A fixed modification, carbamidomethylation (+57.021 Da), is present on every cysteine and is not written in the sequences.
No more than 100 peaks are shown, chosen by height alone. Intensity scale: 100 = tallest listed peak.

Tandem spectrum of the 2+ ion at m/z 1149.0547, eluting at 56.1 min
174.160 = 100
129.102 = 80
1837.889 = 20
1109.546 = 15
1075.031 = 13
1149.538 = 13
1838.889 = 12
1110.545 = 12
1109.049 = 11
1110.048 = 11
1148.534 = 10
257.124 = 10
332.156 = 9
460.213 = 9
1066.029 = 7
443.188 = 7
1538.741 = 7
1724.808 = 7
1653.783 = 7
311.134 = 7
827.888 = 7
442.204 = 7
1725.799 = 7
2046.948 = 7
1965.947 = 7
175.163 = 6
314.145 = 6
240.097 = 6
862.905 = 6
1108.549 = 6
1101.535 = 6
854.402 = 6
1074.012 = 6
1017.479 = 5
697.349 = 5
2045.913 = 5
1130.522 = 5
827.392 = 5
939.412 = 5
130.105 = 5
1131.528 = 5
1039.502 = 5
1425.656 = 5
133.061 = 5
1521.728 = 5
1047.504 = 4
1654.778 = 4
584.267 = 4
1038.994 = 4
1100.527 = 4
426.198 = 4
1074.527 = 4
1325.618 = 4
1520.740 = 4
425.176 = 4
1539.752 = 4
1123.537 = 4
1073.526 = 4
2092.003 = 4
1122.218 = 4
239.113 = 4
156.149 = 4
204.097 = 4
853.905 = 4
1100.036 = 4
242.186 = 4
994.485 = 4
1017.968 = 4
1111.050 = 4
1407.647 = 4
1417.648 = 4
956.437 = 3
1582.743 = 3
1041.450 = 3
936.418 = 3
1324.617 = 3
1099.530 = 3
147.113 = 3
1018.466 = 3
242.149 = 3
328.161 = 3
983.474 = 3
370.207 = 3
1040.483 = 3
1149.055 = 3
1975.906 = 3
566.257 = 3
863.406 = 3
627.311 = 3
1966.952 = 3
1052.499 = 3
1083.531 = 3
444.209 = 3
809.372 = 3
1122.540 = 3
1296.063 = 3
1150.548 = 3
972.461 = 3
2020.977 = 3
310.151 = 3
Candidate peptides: {"AGDTVSAIAADHNTTIDAIQQAN": "99%"}
Mods: none; Molecular formula: C94H153N29O38; Precursor error: +0.7 ppm; Explained intensity: 32%; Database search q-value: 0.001; Precursor neutral mass: 2296.095 Da; Order not shown by the fragments: A1-V5, S6-I8, A9-D11, H12-T14
Peak identities:
133.061 → y1
204.097 → y2
332.156 → y3
460.213 → y4
1582.743 → y15
444.209 → b5
972.461 → b11
1324.617 → b14
1425.656 → b15
1538.741 → b16
827.392 → b17++
1724.808 → b18
862.905 → b18++
1837.889 → b19
1965.947 → b20
983.474 → b20++
1047.504 → b21++
314.145 → y3-H2O
442.204 → y4-H2O
443.188 → y4-NH3
627.311 → y6-NH3
426.198 → b5-H2O
584.267 → b7-H2O
697.349 → b8-H2O
1407.647 → b15-H2O
1520.740 → b16-H2O
853.905 → b18-H2O++
1038.994 → b21-NH3++
1074.012 → b22-H2O++
1149.055 → precursor++
328.161 → internal QQA
370.207 → internal IQQ
827.888 → b17++ isotope
854.402 → b18-H2O++ isotope
863.406 → b18++ isotope
1039.502 → b21-NH3++ isotope
1325.618 → b14 isotope
1539.752 → b16 isotope
1725.799 → b18 isotope
1838.889 → b19 isotope
1966.952 → b20 isotope

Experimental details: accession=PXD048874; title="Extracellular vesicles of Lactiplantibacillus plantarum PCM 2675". Proteins carried in extracellular vesicles of the probiotic Lactiplantibacillus plantarum PCM 2675 were identified by shotgun proteomics. Vesicles were isolated from cells grown on MRS agar, and two biological replicates were analysed; there is no comparison group in this dataset. The sample: organism: Lactiplantibacillus plantarum; strain: PCM 2675; material: extracellular vesicles; medium: MRS agar. Proteolysis: trypsin. Instrument for these spectra: Q Exactive HF.